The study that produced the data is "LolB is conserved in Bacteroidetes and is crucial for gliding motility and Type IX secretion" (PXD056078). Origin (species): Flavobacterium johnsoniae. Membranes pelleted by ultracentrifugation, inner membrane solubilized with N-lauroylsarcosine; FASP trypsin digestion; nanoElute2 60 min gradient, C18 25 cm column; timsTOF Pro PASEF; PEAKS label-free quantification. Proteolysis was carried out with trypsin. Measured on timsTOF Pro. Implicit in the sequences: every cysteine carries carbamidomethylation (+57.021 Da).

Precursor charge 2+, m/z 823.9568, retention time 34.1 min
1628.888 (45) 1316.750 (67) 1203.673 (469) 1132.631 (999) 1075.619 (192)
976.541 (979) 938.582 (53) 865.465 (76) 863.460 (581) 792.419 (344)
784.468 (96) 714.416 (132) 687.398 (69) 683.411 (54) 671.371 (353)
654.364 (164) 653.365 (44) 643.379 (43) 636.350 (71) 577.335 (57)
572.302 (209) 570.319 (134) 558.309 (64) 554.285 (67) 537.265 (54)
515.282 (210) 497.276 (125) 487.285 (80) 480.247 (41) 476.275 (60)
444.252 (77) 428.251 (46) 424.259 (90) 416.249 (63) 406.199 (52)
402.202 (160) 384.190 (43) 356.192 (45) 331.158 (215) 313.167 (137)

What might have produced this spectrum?
TTQIAGVIATNTTISR (almost certain)

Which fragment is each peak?
b3 at 331.16 | a4 at 416.25 | b4 at 444.25 | y4 at 476.28 | a5 at 487.29 | b5-H2O at 497.28 | b5 at 515.28 | b6-H2O at 554.29 | y11-NH3++ at 558.31 | b6 at 572.30 | y5 at 577.34 | a7 at 643.38 | b7-H2O at 653.37 | b7 at 671.37 | b8 at 784.47 | y7 at 792.42 | y8 at 863.46 | y9 at 976.54 | y10 at 1075.62 | y11 at 1132.63 | y12 at 1203.67 | y13 at 1316.75

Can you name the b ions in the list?
b3, b4, b5, b6, b7 and b8.

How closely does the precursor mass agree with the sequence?
By calculation the m/z is 823.9572, which means an error of -0.5 ppm.